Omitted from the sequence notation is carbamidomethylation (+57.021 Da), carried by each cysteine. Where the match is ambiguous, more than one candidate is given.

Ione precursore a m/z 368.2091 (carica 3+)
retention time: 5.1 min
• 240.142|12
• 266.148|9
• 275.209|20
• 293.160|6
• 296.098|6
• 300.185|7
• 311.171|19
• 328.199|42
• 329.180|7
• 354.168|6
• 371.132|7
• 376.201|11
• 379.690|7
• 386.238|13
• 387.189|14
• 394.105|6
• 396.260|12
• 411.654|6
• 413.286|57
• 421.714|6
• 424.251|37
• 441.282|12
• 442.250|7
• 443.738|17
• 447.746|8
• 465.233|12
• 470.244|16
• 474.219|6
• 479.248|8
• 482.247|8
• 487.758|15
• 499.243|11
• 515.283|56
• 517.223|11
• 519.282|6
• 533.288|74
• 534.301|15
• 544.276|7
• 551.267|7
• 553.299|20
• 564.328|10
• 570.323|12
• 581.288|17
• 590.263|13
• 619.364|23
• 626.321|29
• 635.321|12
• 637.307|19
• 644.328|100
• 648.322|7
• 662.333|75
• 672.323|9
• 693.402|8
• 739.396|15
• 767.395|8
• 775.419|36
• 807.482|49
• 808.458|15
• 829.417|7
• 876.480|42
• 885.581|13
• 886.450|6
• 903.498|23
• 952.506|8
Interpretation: KAQIEEEKK (confidence 99%)
Chemical formula: C47H83N13O17; Mass error: +2.2 ppm; Matched intensity: 55%; Protein match: N-alpha-acetyltransferase 15, NatA auxiliary subunit (Naa15, Q80UM3); Taxon: Mus musculus; Order not shown by the fragments: A2-Q3
Assignments: y5-H2O = 644.328; y5 = 662.333; y4 = 533.288; a4 = 413.286; y4-H2O = 515.283; b3 = 328.199; b4-NH3 = 424.251; y6 = 775.419; y2 = 275.209; b5-NH3 = 553.299; b3-NH3 = 311.171; y7-NH3^2 = 443.738; b8-NH3^2 = 470.244; y8^2 = 487.758; internal EEK = 387.189; y3-H2O = 386.238; b5 = 570.323; b4 = 441.282; y8-NH3^2 = 479.248; y7-NH3 = 886.450

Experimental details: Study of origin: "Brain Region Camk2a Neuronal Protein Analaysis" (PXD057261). Sample origin: Mus musculus. Camk2a+ excitatory neurons in mice were labelled in vivo with a cell-type-specific BONCAT tool (mutant PheRS expressed under Camk2a-Cre), brain regions were dissected, and labelled nascent proteins were enriched and analysed by LC-MS. These runs compare cortex from a BONCAT transgenic mouse with a wild-type background control to identify labelled neuronal proteins. Recorded for this sample: extract: BONCAT-labelled protein enrichment (DBCO beads). The peptides result from digestion with trypsin. Data were collected on timsTOF Pro.